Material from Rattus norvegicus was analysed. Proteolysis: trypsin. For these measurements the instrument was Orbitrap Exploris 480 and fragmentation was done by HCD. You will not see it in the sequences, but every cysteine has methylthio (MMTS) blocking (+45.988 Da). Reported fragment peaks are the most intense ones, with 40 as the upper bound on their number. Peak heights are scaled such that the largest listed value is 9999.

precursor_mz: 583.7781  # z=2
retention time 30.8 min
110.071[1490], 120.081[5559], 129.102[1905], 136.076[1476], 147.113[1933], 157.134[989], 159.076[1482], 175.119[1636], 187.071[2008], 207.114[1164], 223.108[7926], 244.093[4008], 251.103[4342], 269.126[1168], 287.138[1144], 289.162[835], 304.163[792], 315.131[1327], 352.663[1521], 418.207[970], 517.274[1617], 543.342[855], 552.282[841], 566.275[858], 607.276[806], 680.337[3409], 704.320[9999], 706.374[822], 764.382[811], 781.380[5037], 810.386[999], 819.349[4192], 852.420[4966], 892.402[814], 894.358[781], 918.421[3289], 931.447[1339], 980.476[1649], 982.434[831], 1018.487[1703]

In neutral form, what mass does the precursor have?
With 1.00728 as the proton mass, (m/z − 1.00728) × 2 = 1165.542 Da.

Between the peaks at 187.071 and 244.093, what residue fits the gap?
The gap comes to 57.022. The residue that fits is glycine (G), residue mass 57.021.

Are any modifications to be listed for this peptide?
No, there is none to report.

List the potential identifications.
#1 ADGAATYVENR (99%)

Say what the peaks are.
781.380 -> y6, 852.420 -> y7, 244.093 -> b3, 680.337 -> y5, 187.071 -> b2, 980.476 -> y9, 175.119 -> y1, 517.274 -> y4, 159.076 -> a2, 136.076 -> immonium Y, 315.131 -> b4, 418.207 -> y3, 289.162 -> y2

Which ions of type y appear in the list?
y1, y2, y3, y4, y5, y6, y7 and y9.